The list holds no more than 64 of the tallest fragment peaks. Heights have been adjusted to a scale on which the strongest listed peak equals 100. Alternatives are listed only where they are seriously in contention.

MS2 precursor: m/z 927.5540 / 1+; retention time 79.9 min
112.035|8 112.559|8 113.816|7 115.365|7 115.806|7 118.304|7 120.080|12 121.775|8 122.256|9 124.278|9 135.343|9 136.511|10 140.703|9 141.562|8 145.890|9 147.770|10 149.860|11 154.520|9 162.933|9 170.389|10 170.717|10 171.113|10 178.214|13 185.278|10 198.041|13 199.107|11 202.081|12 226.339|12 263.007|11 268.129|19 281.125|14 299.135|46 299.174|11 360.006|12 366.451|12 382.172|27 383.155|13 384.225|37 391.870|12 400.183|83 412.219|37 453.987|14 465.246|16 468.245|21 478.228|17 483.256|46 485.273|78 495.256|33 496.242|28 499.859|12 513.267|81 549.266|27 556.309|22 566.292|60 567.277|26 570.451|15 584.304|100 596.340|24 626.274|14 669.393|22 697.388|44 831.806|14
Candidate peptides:
* TPSNIAIVL: 99%
PTMs: none
Error: +3.3 ppm
Explained intensity: 61%
Bond coverage: 5 of 8
Precursor neutral mass: 926.547 Da
What each peak is:
b6 584.304
b4 400.183
b5 513.267
a5 485.273
b6-H2O 566.292
PSN internal 299.135
PSNIA internal 483.256
b7 697.388
PSNI internal 412.219
b5-H2O 495.256
b5-NH3 496.242
b4-H2O 382.172
b6-NH3 567.277
PSNIAI internal 596.340
a6 556.309
a7 669.393
PSN-H2O internal 281.125
b4-NH3 383.155
b2 199.107
a2 171.113

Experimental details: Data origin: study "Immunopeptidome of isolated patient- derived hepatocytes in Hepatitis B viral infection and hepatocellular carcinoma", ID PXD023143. Derived from Homo sapiens. The study maps HLA class I peptides presented by primary hepatocytes isolated from liver tissue of patients with HBV infection and/or hepatocellular carcinoma, to find HBV-derived and tumour-associated antigen peptides for immunotherapy. Hepatocytes from tumour-free and tumour tissues were isolated without perfusion, HLA-I complexes were immunoprecipitated, and the eluted peptides were identified by LC-MS/MS. The samples were not digested with a protease. Fragmentation by HCD; spectra measured on Orbitrap Fusion Lumos.